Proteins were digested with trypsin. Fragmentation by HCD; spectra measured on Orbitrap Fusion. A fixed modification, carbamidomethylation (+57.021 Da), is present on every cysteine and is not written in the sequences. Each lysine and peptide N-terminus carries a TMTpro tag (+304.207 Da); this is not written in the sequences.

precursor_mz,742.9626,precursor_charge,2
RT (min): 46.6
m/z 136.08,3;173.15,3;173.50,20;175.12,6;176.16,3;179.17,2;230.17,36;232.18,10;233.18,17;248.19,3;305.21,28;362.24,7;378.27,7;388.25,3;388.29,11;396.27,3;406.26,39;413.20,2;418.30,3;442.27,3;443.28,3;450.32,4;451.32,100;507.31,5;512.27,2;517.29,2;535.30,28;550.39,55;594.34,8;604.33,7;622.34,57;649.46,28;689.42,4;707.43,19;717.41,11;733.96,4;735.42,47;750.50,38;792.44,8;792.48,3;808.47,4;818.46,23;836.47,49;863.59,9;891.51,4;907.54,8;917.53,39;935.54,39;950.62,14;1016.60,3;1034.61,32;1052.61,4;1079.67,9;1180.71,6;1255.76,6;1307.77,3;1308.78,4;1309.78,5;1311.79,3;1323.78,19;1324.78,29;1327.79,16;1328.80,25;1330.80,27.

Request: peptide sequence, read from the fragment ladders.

The 2+ precursor ion, m/z 742.9626, has neutral mass 1483.911 Da.

y ladder from the C-terminus, baseline water + proton = 19.018:
y1 451.32: +432.30 = K(+304.21)
y2 550.39: +99.07 = V
y3 649.46: +99.07 = V
y4 750.50: +101.04 = T
y5 863.59: +113.09 = L/I
y6 950.62: +87.03 = S
y7 1079.67: +129.05 = E
From the last y ion to the intact peptide (MH+): 405.25 = T with the terminal +304.21

Start at 1.007 (a proton) and follow the b series from the N-terminus:
b1 406.26: +405.25 = T with the terminal +304.21
b2 535.30: +129.04 = E
b3 622.34: +87.04 = S
b4 735.42: +113.08 = L/I
b5 836.47: +101.05 = T
b6 935.54: +99.07 = V
b7 1034.61: +99.07 = V
The last b ion falls 432.30 short of MH+ minus water, which corresponds to K(+304.21)

The assignment is TESITVVK, and calculation gives its mass as 1483.911 Da. Telling L from I takes more than these masses.

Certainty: firm
Marked peaks: whole tag 305.21, a1 378.27, b1 406.26, y1 451.32, a2 507.31, b2-H2O 517.29, b2 535.30, y2 550.39, a3 594.34, b3-H2O 604.33, b3 622.34, y3 649.46, a4 707.43, b4-H2O 717.41, precursor-H2O²⁺ 733.96, b4 735.42, y4 750.50, a5 808.47, b5-H2O 818.46, b5 836.47, y5 863.59, a6 907.54, b6-H2O 917.53, b6 935.54, y6 950.62, b7-H2O 1016.60, b7 1034.61, y7 1079.67